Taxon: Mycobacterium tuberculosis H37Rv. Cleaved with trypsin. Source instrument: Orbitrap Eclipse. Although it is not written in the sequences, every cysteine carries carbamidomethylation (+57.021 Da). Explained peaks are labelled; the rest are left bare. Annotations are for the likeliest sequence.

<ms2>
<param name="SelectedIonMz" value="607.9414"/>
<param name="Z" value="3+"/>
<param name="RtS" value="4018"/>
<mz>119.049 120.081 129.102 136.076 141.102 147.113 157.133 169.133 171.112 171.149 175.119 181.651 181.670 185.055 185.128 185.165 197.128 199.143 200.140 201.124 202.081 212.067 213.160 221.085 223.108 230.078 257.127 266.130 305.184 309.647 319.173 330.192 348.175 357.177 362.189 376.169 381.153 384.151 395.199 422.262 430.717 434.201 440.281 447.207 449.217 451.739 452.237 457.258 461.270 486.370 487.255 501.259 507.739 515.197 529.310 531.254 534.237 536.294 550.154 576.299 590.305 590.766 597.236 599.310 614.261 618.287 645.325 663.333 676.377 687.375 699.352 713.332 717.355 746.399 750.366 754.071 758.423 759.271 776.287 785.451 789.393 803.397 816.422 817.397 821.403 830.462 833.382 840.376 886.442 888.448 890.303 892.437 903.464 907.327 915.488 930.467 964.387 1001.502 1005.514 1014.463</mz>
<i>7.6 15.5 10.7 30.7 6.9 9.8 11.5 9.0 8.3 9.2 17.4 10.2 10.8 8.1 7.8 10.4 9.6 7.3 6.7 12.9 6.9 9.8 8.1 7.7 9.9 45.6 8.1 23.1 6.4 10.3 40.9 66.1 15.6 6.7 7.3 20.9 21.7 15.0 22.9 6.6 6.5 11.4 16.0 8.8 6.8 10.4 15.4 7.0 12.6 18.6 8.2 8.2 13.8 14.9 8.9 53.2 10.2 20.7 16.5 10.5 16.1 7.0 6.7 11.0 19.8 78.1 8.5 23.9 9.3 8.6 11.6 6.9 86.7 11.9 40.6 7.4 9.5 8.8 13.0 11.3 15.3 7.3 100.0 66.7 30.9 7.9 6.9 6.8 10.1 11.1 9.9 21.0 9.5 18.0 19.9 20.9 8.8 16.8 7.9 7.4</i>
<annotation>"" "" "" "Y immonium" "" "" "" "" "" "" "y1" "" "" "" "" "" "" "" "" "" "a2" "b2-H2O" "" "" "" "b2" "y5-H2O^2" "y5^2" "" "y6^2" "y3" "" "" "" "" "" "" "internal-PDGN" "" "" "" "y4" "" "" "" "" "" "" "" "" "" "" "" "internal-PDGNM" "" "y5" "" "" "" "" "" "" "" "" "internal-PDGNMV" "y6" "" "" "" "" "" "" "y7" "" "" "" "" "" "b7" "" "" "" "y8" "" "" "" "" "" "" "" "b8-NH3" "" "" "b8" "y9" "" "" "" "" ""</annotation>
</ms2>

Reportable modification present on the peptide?
None to report.

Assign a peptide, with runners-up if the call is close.
DNYPDGNMVVVSPDSGR (99%)

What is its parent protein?
Ribose-phosphate pyrophosphokinase (prs, P9WKE3), residues 165 to 181.

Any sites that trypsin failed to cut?
None present.